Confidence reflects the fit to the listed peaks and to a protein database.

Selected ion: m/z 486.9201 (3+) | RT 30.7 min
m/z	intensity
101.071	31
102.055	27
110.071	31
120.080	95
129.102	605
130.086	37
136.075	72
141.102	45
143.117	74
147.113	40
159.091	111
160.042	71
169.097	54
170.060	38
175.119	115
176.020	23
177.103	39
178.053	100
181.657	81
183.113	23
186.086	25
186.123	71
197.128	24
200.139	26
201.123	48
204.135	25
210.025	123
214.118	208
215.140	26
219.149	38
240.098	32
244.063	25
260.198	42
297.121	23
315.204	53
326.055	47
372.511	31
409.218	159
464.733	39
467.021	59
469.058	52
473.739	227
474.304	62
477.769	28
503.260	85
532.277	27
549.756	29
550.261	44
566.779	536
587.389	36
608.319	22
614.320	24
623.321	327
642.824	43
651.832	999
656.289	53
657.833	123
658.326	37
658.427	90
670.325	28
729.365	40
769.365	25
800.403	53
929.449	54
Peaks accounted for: 651.83 = y12++; 129.10 = a1+; 566.78 = y10++; 623.32 = y11++; 473.74 = y9++; 214.12 = b2+; 409.22 = y8++; 175.12 = y1+; 159.09 = immonium W; 503.26 = y5+; 186.12 = a2+; 929.45 = y9-NH3+; 800.40 = b7+; 642.82 = b12++; 729.37 = y7-NH3+; 464.73 = y9-H2O++; 102.06 = immonium E; 614.32 = y11-H2O++
Peptide: (cam)-VGLWEASRPGSSR
How sure: likely
Precursor neutral mass: 1457.738 Da

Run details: Sample from Mus musculus. Recorded for this sample: material: keratinocytes; genotype: Cre-inducible TurboID-MAP3K1 transgenic. The protease here was trypsin. Instrument: Orbitrap Eclipse, HCD.